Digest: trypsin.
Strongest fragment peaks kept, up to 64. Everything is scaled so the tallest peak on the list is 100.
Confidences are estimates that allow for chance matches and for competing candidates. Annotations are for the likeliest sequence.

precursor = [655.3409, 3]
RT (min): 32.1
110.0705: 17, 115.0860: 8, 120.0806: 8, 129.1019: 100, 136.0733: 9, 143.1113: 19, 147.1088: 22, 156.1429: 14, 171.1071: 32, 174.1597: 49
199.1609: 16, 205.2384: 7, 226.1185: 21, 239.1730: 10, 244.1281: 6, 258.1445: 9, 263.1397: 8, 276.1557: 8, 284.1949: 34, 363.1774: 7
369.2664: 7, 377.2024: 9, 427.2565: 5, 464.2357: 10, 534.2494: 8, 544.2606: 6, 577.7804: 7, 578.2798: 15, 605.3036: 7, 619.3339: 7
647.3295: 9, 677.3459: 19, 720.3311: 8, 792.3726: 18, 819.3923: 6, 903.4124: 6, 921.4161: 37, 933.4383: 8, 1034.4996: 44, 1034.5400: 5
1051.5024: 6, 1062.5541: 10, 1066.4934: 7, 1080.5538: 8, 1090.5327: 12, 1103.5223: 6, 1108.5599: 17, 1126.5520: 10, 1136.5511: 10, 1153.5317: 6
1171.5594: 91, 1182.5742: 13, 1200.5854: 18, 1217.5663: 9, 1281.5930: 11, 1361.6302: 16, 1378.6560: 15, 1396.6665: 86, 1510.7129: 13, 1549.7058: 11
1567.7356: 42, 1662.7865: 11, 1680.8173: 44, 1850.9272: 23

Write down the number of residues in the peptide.
A total of 18 residues.

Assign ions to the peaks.
276.1557  y2 +EK
377.2024  y3 +T
464.2357  y4 +S
578.2798  y5 +N
677.3459  y6 +V
792.3726  y7 +D
921.4161  y8 +E
1034.4996  y9 +L
1171.5594  y10 +H
1396.6665  y12 +PQ
1510.7129  y13 +N
1567.7356  y14 +G
1680.8173  y15 +L
1850.9272  y17 +GL
284.1949  b3 +LGL
129.1019  y1-H2O
258.1445  y2-H2O
903.4124  y8-H2O
1378.6560  y12-H2O
226.1185  internal-PQ
363.1774  internal-PQH
605.3036  internal-PQHLE
720.3311  internal-PQHLED
110.0705  H immonium

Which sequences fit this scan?
LGLLGNPQHLEDVNSTEK - firm, 99%

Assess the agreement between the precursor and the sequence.
The m/z calculates to 655.3410, so the error is -0.1 ppm.

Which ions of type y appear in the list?
y2, y3, y4, y5, y6, y7, y8, y9, y10, y12, y13, y14, y15 and y17.

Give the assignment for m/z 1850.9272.
The annotation at m/z 1850.9272 is y17, which stands for the last 17 residues (GLLGNPQHLEDVNSTEK), charge 1+.

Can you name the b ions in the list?
b3.